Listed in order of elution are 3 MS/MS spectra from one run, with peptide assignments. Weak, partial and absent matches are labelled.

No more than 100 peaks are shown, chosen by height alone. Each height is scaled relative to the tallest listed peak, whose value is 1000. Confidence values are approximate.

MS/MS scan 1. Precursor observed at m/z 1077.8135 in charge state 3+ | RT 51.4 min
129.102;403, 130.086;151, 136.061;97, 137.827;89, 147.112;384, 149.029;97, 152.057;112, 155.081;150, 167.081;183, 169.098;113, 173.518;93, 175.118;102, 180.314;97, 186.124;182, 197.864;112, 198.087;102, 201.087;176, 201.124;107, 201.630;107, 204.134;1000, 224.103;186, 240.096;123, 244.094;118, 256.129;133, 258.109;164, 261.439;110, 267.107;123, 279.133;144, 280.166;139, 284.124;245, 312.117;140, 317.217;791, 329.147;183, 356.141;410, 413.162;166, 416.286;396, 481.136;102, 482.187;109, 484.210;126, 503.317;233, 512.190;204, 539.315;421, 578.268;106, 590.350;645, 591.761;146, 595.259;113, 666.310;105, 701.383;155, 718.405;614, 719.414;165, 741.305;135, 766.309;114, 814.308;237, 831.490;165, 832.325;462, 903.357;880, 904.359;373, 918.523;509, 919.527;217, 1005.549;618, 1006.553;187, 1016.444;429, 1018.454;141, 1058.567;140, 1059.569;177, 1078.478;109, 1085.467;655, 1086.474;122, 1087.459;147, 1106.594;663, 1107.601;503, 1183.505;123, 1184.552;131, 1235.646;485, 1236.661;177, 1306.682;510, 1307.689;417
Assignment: MSHSSSGSAALS[Phospho]PGEEAEQAETSSIQSSVLGK picked at isotope +2 (prob. 0.99)
Marked peaks:
- 129.10: y1-H2O
- 130.09: y1-NH3
- 147.11: y1
- 155.08: int. PG
- 186.12: y2-H2O
- 201.09: int. EA
- 201.12: int. SI
- 204.13: y2
- 240.10: int. EQ-H2O
- 258.11: int. EQ
- 284.12: int. PGE
- 317.22: y3
- 329.15: int. AEQ
- 356.14: b3
- 416.29: y4
- 503.32: y5
- 512.19: b5-H2O
- 590.35: y6
- 591.76: b13-H3PO4++
- 701.38: y7-NH3
- 718.41: y7
- 719.41: y7 13C
- 814.31: b9-H2O
- 831.49: y8
- 832.33: b9
- 903.36: b10
- 904.36: b10 13C
- 918.52: y9
- 919.53: y9 13C
- 1005.55: y10
- 1006.55: y10 13C
- 1016.44: b11
- 1085.47: b12-H3PO4
- 1086.47: b12-H3PO4 13C
- 1106.59: y11
- 1107.60: y11 13C
- 1235.65: y12
- 1306.68: y13
- 1307.69: y13 13C

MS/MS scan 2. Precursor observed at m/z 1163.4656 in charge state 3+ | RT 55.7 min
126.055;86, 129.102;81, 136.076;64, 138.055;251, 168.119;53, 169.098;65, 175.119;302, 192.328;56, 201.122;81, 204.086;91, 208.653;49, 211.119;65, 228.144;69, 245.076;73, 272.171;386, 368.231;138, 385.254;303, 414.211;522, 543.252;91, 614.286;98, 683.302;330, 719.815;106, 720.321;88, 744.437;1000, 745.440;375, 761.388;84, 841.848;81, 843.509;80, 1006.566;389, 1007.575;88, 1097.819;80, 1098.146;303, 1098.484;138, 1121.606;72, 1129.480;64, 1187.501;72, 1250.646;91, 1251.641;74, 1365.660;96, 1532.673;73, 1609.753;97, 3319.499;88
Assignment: ARADEATAGGS[Phospho]RS[Phospho]EDEDEDDEDYVPYVPLR picked at isotope +1 (prob. 0.45); alternatively ARADEAT[Phospho]AGGSRS[Phospho]EDEDEDDEDYVPYVPLR picked at isotope +1 (prob. 0.25); alternatively ARADEAT[Phospho]AGGS[Phospho]RSEDEDEDDEDYVPYVPLR picked at isotope +1 (prob. 0.25)
The fragments leave the site open.
Marked peaks (first sequence):
- 136.08: immonium Y
- 175.12: y1
- 211.12: b2-NH3
- 228.14: b2
- 245.08: int. DE
- 368.23: y3-NH3
- 385.25: y3
- 414.21: b4
- 543.25: b5
- 614.29: b6
- 744.44: y6
- 745.44: y6 13C
- 843.51: y7
- 1006.57: y8
- 1007.58: y8 13C
- 1121.61: y9
- 1250.65: y10
- 1251.64: y10 13C
- 1365.66: y11
- 1609.75: y13

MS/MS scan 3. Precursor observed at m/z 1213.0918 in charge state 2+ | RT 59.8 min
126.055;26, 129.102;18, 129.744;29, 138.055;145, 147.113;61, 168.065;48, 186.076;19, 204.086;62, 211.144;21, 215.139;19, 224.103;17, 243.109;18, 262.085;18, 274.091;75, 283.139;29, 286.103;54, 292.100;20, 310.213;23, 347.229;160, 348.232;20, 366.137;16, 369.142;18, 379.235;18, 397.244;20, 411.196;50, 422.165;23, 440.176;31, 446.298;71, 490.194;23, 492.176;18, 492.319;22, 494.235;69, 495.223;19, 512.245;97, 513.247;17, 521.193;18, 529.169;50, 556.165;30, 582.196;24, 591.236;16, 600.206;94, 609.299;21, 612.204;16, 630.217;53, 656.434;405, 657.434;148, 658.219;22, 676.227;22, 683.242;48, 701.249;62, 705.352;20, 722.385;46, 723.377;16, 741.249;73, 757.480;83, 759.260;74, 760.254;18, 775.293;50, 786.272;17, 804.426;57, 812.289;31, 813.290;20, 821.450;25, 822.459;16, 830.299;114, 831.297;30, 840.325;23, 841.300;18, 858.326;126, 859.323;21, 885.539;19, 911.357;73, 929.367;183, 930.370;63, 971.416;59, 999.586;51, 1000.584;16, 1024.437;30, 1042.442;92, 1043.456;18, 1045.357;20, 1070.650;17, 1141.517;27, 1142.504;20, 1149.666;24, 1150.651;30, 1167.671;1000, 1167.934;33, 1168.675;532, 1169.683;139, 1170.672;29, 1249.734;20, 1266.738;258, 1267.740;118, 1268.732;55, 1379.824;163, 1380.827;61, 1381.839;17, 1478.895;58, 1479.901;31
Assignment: ATS[Phospho]DTC[Carbamidomethyl]TEVIVPANQTPIVSLK picked at isotope +1 (prob. 0.45); alternatively ATSDT[Phospho]C[Carbamidomethyl]TEVIVPANQTPIVSLK picked at isotope +1 (prob. 0.35); alternatively AT[Phospho]SDTC[Carbamidomethyl]TEVIVPANQTPIVSLK picked at isotope +1 (prob. 0.15); alternatively ATSDTC[Carbamidomethyl]T[Phospho]EVIVPANQTPIVSLK picked at isotope +1 (prob. 0.05)
The fragments leave the site open.
Marked peaks (first sequence):
- 129.10: y1-H2O
- 147.11: y1
- 211.14: int. PI
- 243.11: int. NQ
- 262.09: int. TC[Carbamidomethyl]
- 283.14: int. PAN
- 310.21: int. IVP
- 347.23: y3
- 348.23: y3 13C
- 397.24: int. PIVS
- 411.20: int. PANQ
- 446.30: y4
- 490.19: int. C[Carbamidomethyl]TEV
- 492.18: int. TC[Carbamidomethyl]TE
- 512.25: int. PANQT
- 513.25: int. PANQT 13C
- 556.17: b5
- 609.30: int. PANQTP
- 656.43: y6
- 657.43: y6 13C
- 757.48: y7
- 885.54: y8
- 999.59: y9
- 1000.58: y9 13C
- 1045.36: b9
- 1149.67: y11-H2O
- 1150.65: y11-NH3
- 1167.67: y11
- 1168.68: y11 13C
- 1169.68: y11 13C2
- 1266.74: y12
- 1267.74: y12 13C
- 1268.73: y12 13C2
- 1379.82: y13
- 1380.83: y13 13C
- 1381.84: y13 13C2
- 1478.90: y14
- 1479.90: y14 13C

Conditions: The sample was taken from Mus musculus. The study tests whether the sulforaphane complex SFX-01 inhibits hyperactive Shp2 in a Ptpn11 D61G mouse model of Noonan syndrome. For phosphoproteomics, CD11b+ myeloid bone marrow cells from wild-type or Ptpn11 D61G heterozygous mice were treated with PBS or 10 µM SFX-01 for 2 h, and their phosphopeptides were profiled. The enzyme used for digestion was trypsin. Measured on Q Exactive.